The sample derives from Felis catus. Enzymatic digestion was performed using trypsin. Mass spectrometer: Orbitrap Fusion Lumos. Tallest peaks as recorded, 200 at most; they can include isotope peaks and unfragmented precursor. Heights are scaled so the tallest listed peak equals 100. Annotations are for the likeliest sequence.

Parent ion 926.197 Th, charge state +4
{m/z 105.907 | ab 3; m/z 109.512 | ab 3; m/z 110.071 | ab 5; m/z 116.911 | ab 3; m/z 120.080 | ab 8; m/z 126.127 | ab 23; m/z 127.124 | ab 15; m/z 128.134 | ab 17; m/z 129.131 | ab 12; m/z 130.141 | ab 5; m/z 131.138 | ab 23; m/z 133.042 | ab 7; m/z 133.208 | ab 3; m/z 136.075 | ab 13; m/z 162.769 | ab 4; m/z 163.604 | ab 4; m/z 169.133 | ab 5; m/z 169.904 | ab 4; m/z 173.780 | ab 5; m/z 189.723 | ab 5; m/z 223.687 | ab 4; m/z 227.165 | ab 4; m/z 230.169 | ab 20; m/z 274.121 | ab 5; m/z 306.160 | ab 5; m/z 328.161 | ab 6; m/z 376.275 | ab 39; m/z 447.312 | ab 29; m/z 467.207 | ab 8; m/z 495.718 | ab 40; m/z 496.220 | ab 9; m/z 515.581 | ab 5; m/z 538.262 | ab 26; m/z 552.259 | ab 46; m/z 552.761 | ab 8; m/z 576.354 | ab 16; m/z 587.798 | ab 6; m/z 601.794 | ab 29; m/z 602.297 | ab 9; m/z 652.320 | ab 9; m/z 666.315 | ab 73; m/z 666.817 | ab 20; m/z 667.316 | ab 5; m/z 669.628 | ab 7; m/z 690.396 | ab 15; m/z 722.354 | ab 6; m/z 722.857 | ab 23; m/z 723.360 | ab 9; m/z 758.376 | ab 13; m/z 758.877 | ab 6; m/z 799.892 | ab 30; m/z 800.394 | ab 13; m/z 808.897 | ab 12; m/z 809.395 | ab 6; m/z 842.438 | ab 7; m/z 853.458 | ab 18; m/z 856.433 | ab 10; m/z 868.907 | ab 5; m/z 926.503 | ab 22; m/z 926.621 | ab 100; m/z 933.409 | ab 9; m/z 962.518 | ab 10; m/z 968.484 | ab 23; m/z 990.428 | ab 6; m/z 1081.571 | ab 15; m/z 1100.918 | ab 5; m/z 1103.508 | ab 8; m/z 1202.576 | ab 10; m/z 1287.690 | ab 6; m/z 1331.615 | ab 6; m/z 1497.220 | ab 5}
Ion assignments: 666.315 b9++, 552.259 b7++, 495.718 b6++, 376.275 y1, 799.892 b12-H2O++, 447.312 y2, 601.794 b8++, 131.138 reporter, 126.127 reporter, 722.857 b10++, 968.484 y6, 230.169 intact tag, 666.817 b9++ 13C, 853.458 y5, 128.134 reporter, 576.354 y3, 1081.571 y7, 127.124 reporter, 690.396 y4, 758.376 b11++, 136.075 Y immonium, 800.394 b12-H2O++ 13C, 129.131 reporter, 808.897 b12++, 856.433 b13-H2O++, 1202.576 b8, 723.360 b10++ 13C, 496.220 b6++ 13C, 602.297 b8++ 13C, 933.409 b5, 552.761 b7++ 13C, 1103.508 b7, 467.207 b5++, 133.042 C(cam) immonium, 990.428 b6, 1331.615 b9, 758.877 b11++ 13C, 809.395 b12++ 13C, 328.161 b3++, 130.141 reporter, 667.316 b9++ 13C2, 110.071 H immonium, 274.121 internal IC[Carbamidomethyl]
Top candidate: [TMT6plex]-C[Carbamidomethyl]HQYDGLVELATIC[Carbamidomethyl]ALC[Carbamidomethyl]NDSALDYNEAK[TMT6plex]
Reliability: 99%
Chemical formula: C152[13C]8H251N39[15N]2O53S3
Calculated mass: 3700.7577 Da
Cleavages seen: 16 of 27
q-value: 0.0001
From protein: Sarcoplasmic/endoplasmic reticulum calcium ATPase 2 (ATP2A2, Q00779)
Organism: Felis catus
Order taken from the database: C1-Q3, Y4-D5, I13-A21